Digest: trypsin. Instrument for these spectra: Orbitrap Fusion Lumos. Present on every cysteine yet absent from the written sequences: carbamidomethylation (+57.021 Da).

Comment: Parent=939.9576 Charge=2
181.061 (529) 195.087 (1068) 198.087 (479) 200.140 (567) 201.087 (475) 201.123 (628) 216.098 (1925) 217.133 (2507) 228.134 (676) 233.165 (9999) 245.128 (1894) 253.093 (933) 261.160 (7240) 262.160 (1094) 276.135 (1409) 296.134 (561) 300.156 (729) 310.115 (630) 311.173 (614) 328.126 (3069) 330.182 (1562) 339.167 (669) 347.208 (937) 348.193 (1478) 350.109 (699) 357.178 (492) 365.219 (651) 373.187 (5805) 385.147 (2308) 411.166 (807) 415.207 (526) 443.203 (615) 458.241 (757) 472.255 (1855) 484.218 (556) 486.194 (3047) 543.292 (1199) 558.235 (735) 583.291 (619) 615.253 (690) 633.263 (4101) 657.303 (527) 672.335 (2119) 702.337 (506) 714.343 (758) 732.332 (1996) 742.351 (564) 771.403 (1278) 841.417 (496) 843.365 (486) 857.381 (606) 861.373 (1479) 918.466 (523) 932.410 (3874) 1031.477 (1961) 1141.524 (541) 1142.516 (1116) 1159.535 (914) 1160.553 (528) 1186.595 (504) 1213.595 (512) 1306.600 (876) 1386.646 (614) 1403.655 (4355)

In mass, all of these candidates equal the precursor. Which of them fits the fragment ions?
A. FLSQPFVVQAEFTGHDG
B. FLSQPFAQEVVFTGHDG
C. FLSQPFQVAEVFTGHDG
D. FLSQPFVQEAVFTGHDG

FLSQPFQVAEVFTGHDG, option C.

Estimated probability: 0.99
Labelled peaks:
233.165 → a2
261.160 → b2
373.187 → internal QPF
1403.655 → y13
633.263 → y6
932.410 → y9
328.126 → y3
486.194 → y5
217.133 → internal PF-CO
385.147 → y4
672.335 → internal PFQVAE
732.332 → y7
1031.477 → y10
216.098 → internal SQ
245.128 → internal PF
472.255 → internal PFQV
330.182 → b3-H2O
861.373 → y8
348.193 → b3
276.135 → internal FQ
543.292 → internal PFQVA
1142.516 → y11-NH3
195.087 → internal GH
253.093 → internal HD
1159.535 → y11
1306.600 → y12
458.241 → b4-H2O
300.156 → internal VAE
615.253 → y6-H2O
228.134 → internal QV
310.115 → y3-H2O
201.123 → internal LS
443.203 → internal FTGH
200.140 → internal QV-CO
296.134 → internal TGH
1141.524 → y11-H2O
702.337 → y13^2+
843.365 → y8-H2O
198.087 → internal SQ-H2O
201.087 → internal AE